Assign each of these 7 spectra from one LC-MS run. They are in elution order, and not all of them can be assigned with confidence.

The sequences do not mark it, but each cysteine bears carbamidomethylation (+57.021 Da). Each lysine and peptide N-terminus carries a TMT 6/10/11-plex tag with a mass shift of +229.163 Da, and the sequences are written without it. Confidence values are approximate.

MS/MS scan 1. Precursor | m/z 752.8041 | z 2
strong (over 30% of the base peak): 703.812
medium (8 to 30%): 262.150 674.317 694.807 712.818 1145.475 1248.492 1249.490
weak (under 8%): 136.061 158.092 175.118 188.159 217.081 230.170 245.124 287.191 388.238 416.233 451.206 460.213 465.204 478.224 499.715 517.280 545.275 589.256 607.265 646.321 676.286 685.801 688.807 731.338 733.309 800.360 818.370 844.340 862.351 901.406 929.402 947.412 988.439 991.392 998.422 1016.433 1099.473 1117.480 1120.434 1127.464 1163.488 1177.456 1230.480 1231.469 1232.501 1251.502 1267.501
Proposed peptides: {"GEEEGS(ph)ESESR": "highly likely", "GEEEGSES(ph)ESR": "less likely"}
Labelled peaks (first sequence):
  158.09 y1-NH3
  175.12 y1
  217.08 internal ES
  230.17 tag ion
  245.12 y2-NH3
  262.15 y2
  287.19 b1
  388.24 a2
  416.23 b2
  460.21 y4-H2O
  478.22 y4
  517.28 a3
  545.28 b3
  589.26 y5-H2O
  607.27 y5
  646.32 a4
  674.32 b4
  676.29 y6-H3PO4
  703.81 p-H3PO4 2+
  731.34 b5
  733.31 y7-H3PO4
  800.36 b6-H3PO4
  862.35 y8-H3PO4
  929.40 b7-H3PO4
  991.39 y9-H3PO4
  1016.43 b8-H3PO4
  1120.43 y10-H3PO4
  1145.48 b9-H3PO4
  1232.50 b10-H3PO4

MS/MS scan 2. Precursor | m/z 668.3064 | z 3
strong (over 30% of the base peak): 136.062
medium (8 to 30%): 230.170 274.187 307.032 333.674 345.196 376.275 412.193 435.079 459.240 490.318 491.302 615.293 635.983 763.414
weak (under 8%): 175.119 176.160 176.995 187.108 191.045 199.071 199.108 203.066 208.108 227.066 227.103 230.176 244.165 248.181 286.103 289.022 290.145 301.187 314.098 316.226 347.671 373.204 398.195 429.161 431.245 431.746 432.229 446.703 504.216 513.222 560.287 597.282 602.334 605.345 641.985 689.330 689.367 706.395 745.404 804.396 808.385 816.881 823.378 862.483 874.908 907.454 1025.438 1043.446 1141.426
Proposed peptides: {"N(deam)GGS(ph)SPESDVGTDNK": "more likely than not"}
Labelled peaks:
  230.17 tag ion
  345.20 b1
  373.20 y5-H2O 2+
  376.28 y1
  429.16 internal PESD
  431.25 a3
  431.75 y6 2+
  459.24 b3
  490.32 y2
  605.35 y3
  615.29 b5-H3PO4
  689.33 y11 2+
  689.37 y4-NH3
  706.40 y4
  745.40 y5-H2O
  763.41 y5
  862.48 y6
  1043.45 b9-H3PO4
  1141.43 b9

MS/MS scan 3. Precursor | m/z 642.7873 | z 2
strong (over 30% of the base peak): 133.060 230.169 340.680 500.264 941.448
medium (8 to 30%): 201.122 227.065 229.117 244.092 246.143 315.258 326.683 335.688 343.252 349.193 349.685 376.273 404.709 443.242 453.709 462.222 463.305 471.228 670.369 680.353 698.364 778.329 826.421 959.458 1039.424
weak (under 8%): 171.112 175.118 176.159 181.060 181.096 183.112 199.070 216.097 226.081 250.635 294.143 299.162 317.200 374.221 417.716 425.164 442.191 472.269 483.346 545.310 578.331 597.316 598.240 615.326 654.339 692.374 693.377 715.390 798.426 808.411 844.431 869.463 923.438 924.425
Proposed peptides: {"SGS(ph)GPTQDLN": "almost certain"}
Labelled peaks:
  133.06 y1
  216.10 internal QD-CO
  229.12 y2-NH3
  230.17 tag ion
  244.09 internal QD
  246.14 y2
  317.20 b1
  374.22 b2
  442.19 internal PTQD
  443.24 b3-H3PO4
  500.26 b4-H3PO4
  597.32 b5-H3PO4
  598.24 b4
  698.36 b6-H3PO4
  778.33 b6-H2O
  826.42 b7-H3PO4
  941.45 b8-H3PO4
  1039.42 b8

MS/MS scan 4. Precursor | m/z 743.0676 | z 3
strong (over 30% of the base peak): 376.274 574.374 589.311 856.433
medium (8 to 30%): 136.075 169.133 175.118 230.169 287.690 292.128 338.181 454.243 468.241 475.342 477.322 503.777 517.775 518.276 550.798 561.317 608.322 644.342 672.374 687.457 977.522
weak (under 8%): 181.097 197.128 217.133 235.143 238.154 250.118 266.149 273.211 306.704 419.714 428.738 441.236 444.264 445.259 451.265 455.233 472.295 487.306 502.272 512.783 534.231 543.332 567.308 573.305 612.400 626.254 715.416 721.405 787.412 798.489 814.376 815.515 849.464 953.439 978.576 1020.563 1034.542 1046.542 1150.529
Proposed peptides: {"SSNAPTS(ph)PVVYQLPTK": "almost certain"}
Labelled peaks:
  136.08 imm(Y)
  169.13 internal PV-CO
  197.13 internal PV
  230.17 tag ion
  287.69 y3 2+
  292.13 internal YQ
  376.27 y1
  477.32 y2
  518.28 b3
  561.32 a4
  574.37 y3
  589.31 b4
  687.46 y4
  787.41 b6
  798.49 y5-NH3
  815.52 y5
  856.43 b7-H3PO4
  978.58 y6
  1150.53 b9

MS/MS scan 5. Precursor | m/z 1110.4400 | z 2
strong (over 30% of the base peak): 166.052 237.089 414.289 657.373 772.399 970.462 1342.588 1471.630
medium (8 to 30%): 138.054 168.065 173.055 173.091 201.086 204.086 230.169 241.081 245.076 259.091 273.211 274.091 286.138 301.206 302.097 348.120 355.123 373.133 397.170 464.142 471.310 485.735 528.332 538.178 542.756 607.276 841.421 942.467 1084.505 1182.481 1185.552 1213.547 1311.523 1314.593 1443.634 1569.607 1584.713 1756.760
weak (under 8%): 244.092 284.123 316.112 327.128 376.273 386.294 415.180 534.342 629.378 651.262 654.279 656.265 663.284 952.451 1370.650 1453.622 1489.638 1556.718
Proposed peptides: {"ALGGEDS(ph)ENEEELGDEAM(ox)": "almost certain"}
Labelled peaks:
  166.05 y1
  173.06 internal GD
  173.09 y2-CH4SO
  201.09 internal EA
  230.17 tag ion
  237.09 y2
  241.08 internal EE-H2O
  244.09 internal EN
  245.08 internal ED
  259.09 internal EE
  273.21 a1
  286.14 internal LGD
  301.21 b1
  302.10 internal GED
  316.11 internal DEA
  348.12 y3-H2O
  355.12 internal ENE-H2O
  373.13 internal ENE
  386.29 a2
  414.29 b2
  415.18 internal ELGD
  471.31 b3
  528.33 b4
  538.18 y5
  629.38 a5
  651.26 y6
  657.37 b5
  772.40 b6
  841.42 b7-H3PO4
  970.46 b8-H3PO4
  1084.51 b9-H3PO4
  1182.48 b9
  1213.55 b10-H3PO4
  1311.52 b10
  1342.59 b11-H3PO4
  1471.63 b12-H3PO4
  1569.61 b12
  1584.71 b13-H3PO4
  1756.76 b15-H3PO4

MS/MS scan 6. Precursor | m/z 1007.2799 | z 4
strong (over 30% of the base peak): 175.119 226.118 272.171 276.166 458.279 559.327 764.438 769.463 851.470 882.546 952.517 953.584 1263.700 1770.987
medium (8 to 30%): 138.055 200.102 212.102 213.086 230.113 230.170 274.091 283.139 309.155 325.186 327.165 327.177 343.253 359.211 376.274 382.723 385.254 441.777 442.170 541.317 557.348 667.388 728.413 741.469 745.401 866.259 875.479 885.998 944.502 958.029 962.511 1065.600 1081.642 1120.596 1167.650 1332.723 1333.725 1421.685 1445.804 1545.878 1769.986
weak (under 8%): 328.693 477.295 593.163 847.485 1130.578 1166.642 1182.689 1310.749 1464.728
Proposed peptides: {"EVTPILAQTQSSGPQTSTTPQVLS(ph)PTITSPPNALPR as its M+2 isotope": "almost certain"}
Labelled peaks:
  175.12 y1
  200.10 internal AQ
  212.10 internal PN
  226.12 internal PQ
  230.11 internal QT
  230.17 tag ion
  272.17 y2
  283.14 internal GPQ
  309.16 internal PPN
  325.19 internal PQV
  327.17 internal PQT
  359.21 b1
  382.72 y7 2+
  385.25 y3
  458.28 b2
  541.32 b3-H2O
  559.33 b3
  667.39 y6
  741.47 a5
  764.44 y7
  769.46 b5
  851.47 y8
  882.55 b6
  952.52 y9
  953.58 b7
  1065.60 y10
  1081.64 b8
  1166.64 y11
  1167.65 y11 M+1
  1182.69 b9
  1263.70 y12
  1310.75 b10
  1332.72 y13-H3PO4
  1333.73 y13-H3PO4 M+1
  1421.69 y27 2+
  1445.80 y14-H3PO4
  1769.99 y17-H3PO4
  1770.99 y17-H3PO4 M+1

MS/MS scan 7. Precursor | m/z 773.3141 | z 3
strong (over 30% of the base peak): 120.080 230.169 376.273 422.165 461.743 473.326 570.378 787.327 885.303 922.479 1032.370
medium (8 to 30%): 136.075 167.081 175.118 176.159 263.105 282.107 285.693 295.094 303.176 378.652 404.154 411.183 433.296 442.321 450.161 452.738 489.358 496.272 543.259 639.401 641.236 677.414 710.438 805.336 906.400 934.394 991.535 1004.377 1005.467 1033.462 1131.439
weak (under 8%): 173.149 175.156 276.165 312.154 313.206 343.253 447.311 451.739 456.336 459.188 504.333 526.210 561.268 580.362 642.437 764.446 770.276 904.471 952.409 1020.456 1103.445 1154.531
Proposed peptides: {"T(ph)DDEDFVPS(ph)DAS(ph)PPK": "almost certain"}
Labelled peaks:
  120.08 imm(F)
  230.17 tag ion
  285.69 y3 2+
  376.27 y1
  411.18 b1
  473.33 y2
  526.21 b2
  543.26 b3-H3PO4
  570.38 y3
  639.40 y4-H3PO4
  641.24 b3
  710.44 y5-H3PO4
  770.28 b4
  787.33 b5-H3PO4
  885.30 b5
  934.39 b6-H3PO4
  1004.38 a6
  1032.37 b6
  1033.46 b7-H3PO4
  1103.45 a7
  1131.44 b7

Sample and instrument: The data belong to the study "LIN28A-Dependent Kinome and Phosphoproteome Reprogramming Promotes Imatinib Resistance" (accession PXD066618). The material is from Homo sapiens. SP3 cleanup, LysC/trypsin digestion, TMT-11plex labelling with pervanadate-treated pTyr booster channel; SH2-superbinder pTyr enrichment then Ti4+-IMAC pSer/pThr enrichment; high-pH reversed-phase fractionation; nanoLC C18 on a Q Exactive Plus in DDA mode. Sample conditions: material: cells; medium: IMDM with GlutaMAX and 10% fetal bovine serum; extract: pSer/pThr phosphopeptides (Ti4+-IMAC). The enzyme used for digestion was trypsin. Acquisition details: instrument Q Exactive Plus, fragmentation HCD.